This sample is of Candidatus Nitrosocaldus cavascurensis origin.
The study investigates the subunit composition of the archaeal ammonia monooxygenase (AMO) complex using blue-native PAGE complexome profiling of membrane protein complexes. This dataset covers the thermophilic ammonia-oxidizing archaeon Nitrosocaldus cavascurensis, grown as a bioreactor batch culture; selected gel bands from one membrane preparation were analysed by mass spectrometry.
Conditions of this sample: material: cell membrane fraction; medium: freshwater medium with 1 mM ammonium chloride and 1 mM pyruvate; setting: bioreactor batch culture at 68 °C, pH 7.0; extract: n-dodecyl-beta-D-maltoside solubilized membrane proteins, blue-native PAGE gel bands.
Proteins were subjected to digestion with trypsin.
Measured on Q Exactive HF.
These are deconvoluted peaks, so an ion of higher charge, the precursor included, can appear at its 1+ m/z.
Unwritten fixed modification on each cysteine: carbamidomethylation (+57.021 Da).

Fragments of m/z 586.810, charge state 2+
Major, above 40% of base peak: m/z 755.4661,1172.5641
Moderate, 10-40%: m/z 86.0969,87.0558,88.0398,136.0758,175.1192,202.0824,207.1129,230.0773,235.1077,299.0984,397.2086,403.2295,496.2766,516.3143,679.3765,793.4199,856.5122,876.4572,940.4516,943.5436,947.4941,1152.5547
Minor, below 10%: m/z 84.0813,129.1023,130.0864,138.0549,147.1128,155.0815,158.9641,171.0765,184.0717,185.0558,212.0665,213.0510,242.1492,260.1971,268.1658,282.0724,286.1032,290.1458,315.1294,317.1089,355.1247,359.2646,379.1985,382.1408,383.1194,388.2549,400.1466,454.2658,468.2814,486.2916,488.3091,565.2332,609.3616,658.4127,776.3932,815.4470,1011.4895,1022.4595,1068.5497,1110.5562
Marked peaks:
y1: 147.1128
y2: 260.1971
y3: 359.2646
y4: 488.3091
y6: 658.4127
y7: 755.4661
y8: 856.5122
y9: 943.5436
b2: 230.0773
b3: 317.1089
y1-H2O: 129.1023
y1-NH3: 130.0864
b2-H2O: 212.0665
b2-NH3: 213.0510
b3-H2O: 299.0984
b4-H2O: 400.1466
a1: 87.0558
a2: 202.0824
int. PGI: 268.1658
int. PGIE: 397.2086
int. PGIEV: 496.2766
int. PGIEVL: 609.3616
imm. K-NH3: 84.0813
imm. L/I: 86.0969
imm. D: 88.0398
Suggested sequence: NDSTPGIEVLK
Conf.: high, 99%
Modifications: none; Intensity explained: 48%; Backbone bonds with an ion: 8 of 10; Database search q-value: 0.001; Protein's organism: Candidatus Nitrosocaldus; Precursor neutral mass: 1171.605 Da; Termini: one end was not made by the enzyme; Residues the ladder does not order: N1-D2, G6-I7